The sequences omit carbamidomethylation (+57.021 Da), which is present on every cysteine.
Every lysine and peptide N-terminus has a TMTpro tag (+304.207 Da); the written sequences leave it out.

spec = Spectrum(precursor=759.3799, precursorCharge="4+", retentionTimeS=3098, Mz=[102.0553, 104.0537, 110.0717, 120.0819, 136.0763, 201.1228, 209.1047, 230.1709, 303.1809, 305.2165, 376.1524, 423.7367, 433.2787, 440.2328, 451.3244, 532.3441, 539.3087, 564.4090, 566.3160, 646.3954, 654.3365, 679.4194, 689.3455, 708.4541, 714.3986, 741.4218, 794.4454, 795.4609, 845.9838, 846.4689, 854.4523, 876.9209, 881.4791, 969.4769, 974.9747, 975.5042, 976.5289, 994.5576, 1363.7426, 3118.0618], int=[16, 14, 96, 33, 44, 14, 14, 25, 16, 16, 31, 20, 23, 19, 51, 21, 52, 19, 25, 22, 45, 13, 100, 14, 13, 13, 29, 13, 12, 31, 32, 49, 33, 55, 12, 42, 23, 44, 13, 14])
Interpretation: QVFDSLHMDPYDLTVDSLDVHAGR (confident, 99%)
Modified residues: only the fixed ones | Calculated monoisotopic mass: 3033.4827 Da | Precursor error: +2.6 ppm | Explained intensity: 73% | Protein match: AMP deaminase 3 (Ampd3, O08739) | Position in protein: 356-379 | Neutral mass: 3033.490 Da | Order not shown by the fragments: M8-D9, P10-D12, L13-V15, S17-L18, A22-R24
Peak assignments:
  104.0537 M immonium
  110.0717 H immonium
  120.0819 F immonium
  136.0763 Y immonium
  201.1228 internal SL
  209.1047 internal HA
  303.1809 y3
  305.2165 cleaved tag
  376.1524 internal DPY
  433.2787 b1
  440.2328 y4
  532.3441 b2
  539.3087 y5
  566.3160 b7²⁺
  654.3365 y6
  679.4194 b3
  689.3455 b9²⁺
  794.4454 b4
  854.4523 y8
  876.9209 b12²⁺
  881.4791 b5
  969.4769 y9
  974.9747 b14-H2O²⁺
  976.5289 b6-H2O
  994.5576 b6

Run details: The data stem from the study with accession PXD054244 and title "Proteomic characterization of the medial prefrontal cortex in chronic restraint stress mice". Biological source: Mus musculus. Conditions of this sample: material: medial prefrontal cortex. For digestion, trypsin was used. Recorded on Orbitrap Fusion Lumos.